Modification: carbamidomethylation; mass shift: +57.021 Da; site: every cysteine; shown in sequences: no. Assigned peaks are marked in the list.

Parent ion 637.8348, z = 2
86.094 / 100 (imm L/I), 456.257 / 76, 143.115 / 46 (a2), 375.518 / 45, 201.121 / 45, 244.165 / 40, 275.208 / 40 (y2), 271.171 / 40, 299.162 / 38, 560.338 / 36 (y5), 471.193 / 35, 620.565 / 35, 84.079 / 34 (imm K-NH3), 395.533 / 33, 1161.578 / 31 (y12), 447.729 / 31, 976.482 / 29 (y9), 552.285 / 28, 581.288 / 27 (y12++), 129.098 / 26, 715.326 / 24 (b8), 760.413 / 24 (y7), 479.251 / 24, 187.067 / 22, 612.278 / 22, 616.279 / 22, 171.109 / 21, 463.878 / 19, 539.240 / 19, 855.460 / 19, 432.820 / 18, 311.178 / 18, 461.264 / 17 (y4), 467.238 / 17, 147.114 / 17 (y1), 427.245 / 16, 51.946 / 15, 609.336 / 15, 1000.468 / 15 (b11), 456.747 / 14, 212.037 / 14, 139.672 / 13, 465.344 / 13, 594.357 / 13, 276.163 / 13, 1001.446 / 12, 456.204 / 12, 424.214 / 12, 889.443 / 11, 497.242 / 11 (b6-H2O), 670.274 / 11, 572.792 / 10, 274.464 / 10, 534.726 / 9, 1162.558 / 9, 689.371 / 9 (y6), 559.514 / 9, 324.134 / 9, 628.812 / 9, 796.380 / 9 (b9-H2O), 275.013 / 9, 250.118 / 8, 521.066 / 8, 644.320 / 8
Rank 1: IGGASEAEVGEKK
Chance of being right: 0.99
Competing matches: -
Modifications: none | Mass error: +2.9 ppm | Intensity explained: 33% | Backbone bonds with an ion: 8 of 12 | Measured neutral mass: 1273.655 Da | Stretches of unproven order: G2-A4, S5-E6, G10-E11

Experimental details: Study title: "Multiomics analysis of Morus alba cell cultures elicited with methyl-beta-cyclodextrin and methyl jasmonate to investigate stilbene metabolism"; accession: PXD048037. The sample comes from Morus alba. Conditions of this sample: material: suspension culture cells; extract: total protein, phenol extraction, tryptic digest. For digestion, trypsin was used. These are CID spectra acquired on 6550 iFunnel Q-TOF LC/MS.